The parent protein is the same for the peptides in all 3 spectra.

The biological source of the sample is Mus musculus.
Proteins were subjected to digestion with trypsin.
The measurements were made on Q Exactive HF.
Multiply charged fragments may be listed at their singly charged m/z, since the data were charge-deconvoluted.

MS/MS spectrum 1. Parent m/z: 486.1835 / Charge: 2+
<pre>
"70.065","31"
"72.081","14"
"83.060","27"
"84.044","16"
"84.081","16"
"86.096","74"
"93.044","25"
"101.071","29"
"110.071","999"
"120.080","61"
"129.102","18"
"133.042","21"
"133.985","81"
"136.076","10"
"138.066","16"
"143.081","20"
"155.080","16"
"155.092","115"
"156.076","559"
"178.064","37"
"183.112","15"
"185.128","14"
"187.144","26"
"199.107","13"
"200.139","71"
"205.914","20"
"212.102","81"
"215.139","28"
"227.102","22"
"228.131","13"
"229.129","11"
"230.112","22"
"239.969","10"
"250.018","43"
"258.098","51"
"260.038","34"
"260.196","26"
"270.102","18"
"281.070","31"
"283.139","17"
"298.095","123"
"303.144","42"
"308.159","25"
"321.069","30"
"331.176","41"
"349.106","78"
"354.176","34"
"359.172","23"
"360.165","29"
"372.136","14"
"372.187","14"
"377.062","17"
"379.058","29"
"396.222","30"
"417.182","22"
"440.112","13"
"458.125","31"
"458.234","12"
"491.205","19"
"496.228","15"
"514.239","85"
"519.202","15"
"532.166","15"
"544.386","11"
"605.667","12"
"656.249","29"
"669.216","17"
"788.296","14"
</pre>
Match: HC(+57.02)C(+57.02)PGGFH 99%
Ions assigned: 110.071 is imm(H), 156.076 is y1, 298.095 is b2, 514.239 is y5, 212.102 is int(PGG), 120.080 is imm(F), 303.144 is y2, 70.065 is imm(P), 458.125 is b3, 321.069 is int(C(+57.02)C(+57.02)), 360.165 is y3, 359.172 is int(PGGF), 417.182 is y4, 133.042 is imm(C(cam)), 270.102 is a2, 669.216 is b6, 155.080 is int(PG), 138.066 is y1-H2O, 440.112 is b3-H2O

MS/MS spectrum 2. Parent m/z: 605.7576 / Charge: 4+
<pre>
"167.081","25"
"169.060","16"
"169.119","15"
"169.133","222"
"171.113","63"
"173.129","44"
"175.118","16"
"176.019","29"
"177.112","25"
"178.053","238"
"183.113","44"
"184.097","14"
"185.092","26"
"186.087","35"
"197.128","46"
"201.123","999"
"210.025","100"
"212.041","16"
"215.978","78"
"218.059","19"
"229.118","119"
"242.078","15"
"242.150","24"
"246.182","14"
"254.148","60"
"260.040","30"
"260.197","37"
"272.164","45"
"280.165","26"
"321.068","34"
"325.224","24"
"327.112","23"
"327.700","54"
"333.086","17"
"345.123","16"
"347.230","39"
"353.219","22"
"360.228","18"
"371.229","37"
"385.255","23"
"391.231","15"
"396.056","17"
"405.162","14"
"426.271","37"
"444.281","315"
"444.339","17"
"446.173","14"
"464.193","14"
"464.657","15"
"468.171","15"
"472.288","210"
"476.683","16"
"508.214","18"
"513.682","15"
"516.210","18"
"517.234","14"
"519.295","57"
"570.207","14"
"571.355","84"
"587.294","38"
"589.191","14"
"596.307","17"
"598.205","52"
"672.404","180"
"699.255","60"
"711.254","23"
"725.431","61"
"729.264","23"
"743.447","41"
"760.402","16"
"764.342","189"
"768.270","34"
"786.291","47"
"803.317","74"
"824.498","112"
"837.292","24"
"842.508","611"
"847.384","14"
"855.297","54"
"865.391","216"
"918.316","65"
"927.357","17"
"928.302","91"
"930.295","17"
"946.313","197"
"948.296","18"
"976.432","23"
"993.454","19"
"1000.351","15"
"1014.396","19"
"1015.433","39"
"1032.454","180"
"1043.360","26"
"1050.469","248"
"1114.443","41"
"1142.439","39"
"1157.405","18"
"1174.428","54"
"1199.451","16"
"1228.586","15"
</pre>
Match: DIGC(+57.02)DQHTSC(+57.02)PVGQTC(+57.02)C(+57.02)PSLK 99%
Ions assigned: 201.123 is a2, 444.281 is y4, 1050.469 is y9, 865.391 is y7, 764.342 is y6, 1032.454 is y9-H2O, 229.118 is b2, 1174.428 is b10, 347.230 is y3, 587.294 is y5-NH3, 260.197 is y2, 426.271 is y4-H2O, 327.112 is int(SC(+57.02)P-H2O), 976.432 is y8-NH3, 993.454 is y8, 1014.396 is b9, 1157.405 is b10-NH3, 927.357 is b8, 333.086 is int(GC(+57.02)D), 345.123 is int(SC(+57.02)P), 1228.586 is y11-H2O, 517.234 is y9-NH3^2, 446.173 is b4, 847.384 is y7-H2O

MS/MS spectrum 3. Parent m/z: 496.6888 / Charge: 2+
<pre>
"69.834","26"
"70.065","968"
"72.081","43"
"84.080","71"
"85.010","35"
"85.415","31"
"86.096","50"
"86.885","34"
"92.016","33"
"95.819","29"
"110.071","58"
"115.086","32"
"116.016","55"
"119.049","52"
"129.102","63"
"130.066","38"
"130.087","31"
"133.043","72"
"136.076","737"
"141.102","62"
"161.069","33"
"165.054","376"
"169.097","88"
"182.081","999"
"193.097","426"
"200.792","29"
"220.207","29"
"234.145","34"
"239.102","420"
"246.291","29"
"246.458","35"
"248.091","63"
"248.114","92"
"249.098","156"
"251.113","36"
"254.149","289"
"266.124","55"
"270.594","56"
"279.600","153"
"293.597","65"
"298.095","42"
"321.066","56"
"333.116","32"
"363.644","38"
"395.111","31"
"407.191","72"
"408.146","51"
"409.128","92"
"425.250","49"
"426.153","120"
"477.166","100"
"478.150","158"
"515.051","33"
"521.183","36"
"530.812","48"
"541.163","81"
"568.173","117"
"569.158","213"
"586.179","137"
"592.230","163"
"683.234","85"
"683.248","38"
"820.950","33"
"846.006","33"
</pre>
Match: QHC(+57.02)C(+57.02)PAGY 99%
Ions assigned: 182.081 is y1, 70.065 is imm(P), 136.076 is imm(Y), 239.102 is y2, 569.158 is b4-NH3, 249.098 is b2-NH3, 586.179 is b4, 426.153 is b3, 568.173 is b4-H2O, 248.114 is b2-H2O, 409.128 is b3-NH3, 169.097 is int(PA), 683.234 is b5, 407.191 is y4, 133.043 is imm(C(cam)), 293.597 is b4^2, 141.102 is int(PA-CO), 110.071 is imm(H), 321.066 is int(C(+57.02)C(+57.02)), 266.124 is b2, 408.146 is b3-H2O, 298.095 is int(HC(+57.02)), 333.116 is b5-H2O^2

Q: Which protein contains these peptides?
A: Progranulin (Grn, P28798).

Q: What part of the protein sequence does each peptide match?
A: DIGCDQHTSCPVGQTCCPSLK (439-459), QHCCPAGY (477-484), HCCPGGFH (553-560).

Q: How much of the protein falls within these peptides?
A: Coverage 6% (37/589 residues).